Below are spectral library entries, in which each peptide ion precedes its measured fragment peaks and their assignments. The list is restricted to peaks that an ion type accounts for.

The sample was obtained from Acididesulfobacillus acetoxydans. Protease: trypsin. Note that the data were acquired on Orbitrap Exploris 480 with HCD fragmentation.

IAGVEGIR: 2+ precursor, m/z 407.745
102.055 ... 18 imm. E
157.134 ... 48 a2
158.094 ... 5 y1-NH3
175.120 ... 40 y1
185.129 ... 18 b2
271.177 ... 8 y2-NH3
288.205 ... 100 y2
345.227 ... 5 y3
474.268 ... 8 y4
630.355 ... 68 y6
701.399 ... 36 y7
Chance of being right: 0.99

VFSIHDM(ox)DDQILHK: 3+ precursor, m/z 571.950
110.072 ... 28 imm. H
120.082 ... 70 imm. F
129.103 ... 100 y1-H2O
147.113 ... 15 y1
219.150 ... 32 a2
247.145 ... 9 b2
284.171 ... 13 y2
338.186 ... 6 int(SIH)
602.289 ... 9 y10-CH4SO++
634.292 ... 31 y10++
638.397 ... 6 y5
690.833 ... 7 y11++
702.348 ... 6 y12-CH4SO++
734.350 ... 30 y12++
807.884 ... 19 y13++
Chance of being right: 0.99